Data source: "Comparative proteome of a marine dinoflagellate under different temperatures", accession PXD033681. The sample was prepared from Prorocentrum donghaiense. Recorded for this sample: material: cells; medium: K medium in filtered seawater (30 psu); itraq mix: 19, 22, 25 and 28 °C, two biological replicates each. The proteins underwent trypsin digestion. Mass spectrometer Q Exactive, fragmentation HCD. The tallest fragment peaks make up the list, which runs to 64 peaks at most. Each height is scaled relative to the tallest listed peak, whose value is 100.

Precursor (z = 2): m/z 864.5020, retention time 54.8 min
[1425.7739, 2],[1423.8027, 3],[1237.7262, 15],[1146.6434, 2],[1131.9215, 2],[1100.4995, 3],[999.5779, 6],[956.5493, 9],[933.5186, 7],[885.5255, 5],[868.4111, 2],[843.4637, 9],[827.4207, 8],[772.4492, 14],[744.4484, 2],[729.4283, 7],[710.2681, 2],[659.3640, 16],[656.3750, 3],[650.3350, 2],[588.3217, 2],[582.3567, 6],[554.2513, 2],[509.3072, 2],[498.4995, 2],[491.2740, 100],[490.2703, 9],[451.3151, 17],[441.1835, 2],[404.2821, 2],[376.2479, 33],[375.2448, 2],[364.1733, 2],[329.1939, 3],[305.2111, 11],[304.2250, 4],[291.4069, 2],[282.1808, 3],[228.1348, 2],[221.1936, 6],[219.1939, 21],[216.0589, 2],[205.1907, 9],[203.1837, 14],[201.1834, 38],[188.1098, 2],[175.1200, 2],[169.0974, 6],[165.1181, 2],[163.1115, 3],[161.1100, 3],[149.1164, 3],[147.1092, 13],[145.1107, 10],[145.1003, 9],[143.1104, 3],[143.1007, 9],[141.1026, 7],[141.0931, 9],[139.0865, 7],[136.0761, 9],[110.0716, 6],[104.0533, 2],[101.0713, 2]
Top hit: (+304.21)-ADPAILNFMK(+304.21) (prob. 0.99)
Chemical formula: C65[13C]14H130N18[15N]2O20S
Intensity explained: 54%
Residues the ladder does not order: none
Peak assignments:
[1425.7739, 2] = ?,[1423.8027, 3] = ?,[1237.7262, 15] = y8,[1146.6434, 2] = b8,[1131.9215, 2] = ?,[1100.4995, 3] = ?,[999.5779, 6] = b7,[956.5493, 9] = y5,[933.5186, 7] = ?,[885.5255, 5] = b6,[868.4111, 2] = ?,[843.4637, 9] = y4,[827.4207, 8] = ?,[772.4492, 14] = b5,[744.4484, 2] = a5,[729.4283, 7] = y3,[710.2681, 2] = ?,[659.3640, 16] = b4,[656.3750, 3] = int(PAILNF),[650.3350, 2] = ?,[588.3217, 2] = b3,[582.3567, 6] = y2,[554.2513, 2] = ?,[509.3072, 2] = int(PAILN),[498.4995, 2] = ?,[491.2740, 100] = b2,[490.2703, 9] = ?,[451.3151, 17] = y1,[441.1835, 2] = ?,[404.2821, 2] = ?,[376.2479, 33] = b1,[375.2448, 2] = ?,[364.1733, 2] = ?,[329.1939, 3] = ?,[305.2111, 11] = tag ion,[304.2250, 4] = ?,[291.4069, 2] = ?,[282.1808, 3] = int(PAI),[228.1348, 2] = int(LN),[221.1936, 6] = ?,[219.1939, 21] = ?,[216.0589, 2] = ?,[205.1907, 9] = ?,[203.1837, 14] = ?,[201.1834, 38] = ?,[188.1098, 2] = ?,[175.1200, 2] = ?,[169.0974, 6] = int(PA),[165.1181, 2] = ?,[163.1115, 3] = ?,[161.1100, 3] = ?,[149.1164, 3] = ?,[147.1092, 13] = ?,[145.1107, 10] = ?,[145.1003, 9] = ?,[143.1104, 3] = ?,[143.1007, 9] = ?,[141.1026, 7] = int(PA-CO),[141.0931, 9] = ?,[139.0865, 7] = ?,[136.0761, 9] = ?,[110.0716, 6] = ?,[104.0533, 2] = imm. M,[101.0713, 2] = ?